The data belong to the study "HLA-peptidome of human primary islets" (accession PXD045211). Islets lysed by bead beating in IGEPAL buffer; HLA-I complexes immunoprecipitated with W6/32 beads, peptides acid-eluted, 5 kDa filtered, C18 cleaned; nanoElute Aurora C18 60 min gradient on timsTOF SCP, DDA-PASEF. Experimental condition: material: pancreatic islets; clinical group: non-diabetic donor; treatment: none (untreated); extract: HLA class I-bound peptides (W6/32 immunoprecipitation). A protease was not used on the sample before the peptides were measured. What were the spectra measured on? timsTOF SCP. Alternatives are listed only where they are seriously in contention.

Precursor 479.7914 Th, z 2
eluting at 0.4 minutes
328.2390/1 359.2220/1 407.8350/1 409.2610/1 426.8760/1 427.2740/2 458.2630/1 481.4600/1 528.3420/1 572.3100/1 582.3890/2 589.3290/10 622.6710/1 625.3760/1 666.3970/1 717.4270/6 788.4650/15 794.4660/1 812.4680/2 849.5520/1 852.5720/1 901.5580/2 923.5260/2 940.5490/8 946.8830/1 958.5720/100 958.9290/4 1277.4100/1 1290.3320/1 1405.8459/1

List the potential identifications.
GIAKGVGTQK
Reliability: 99%

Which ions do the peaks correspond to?
589.3290,y6
717.4270,y7
359.2220,y7^2+
788.4650,y8
901.5580,y9
427.2740,b5
812.4680,b9
572.3100,y6-NH3
409.2610,b5-H2O
666.3970,b8-H2O
794.4660,b9-H2O
958.5720,p

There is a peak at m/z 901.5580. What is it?
m/z 901.5580: y9, the last 9 residues (IAKGVGTQK), charge 1+.

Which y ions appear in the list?
y6, y7, y8 and y9.

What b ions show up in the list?
b5 and b9.

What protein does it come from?
Protein DDI1 homolog 2 (DDI2, Q5TDH0), residues 280 to 289.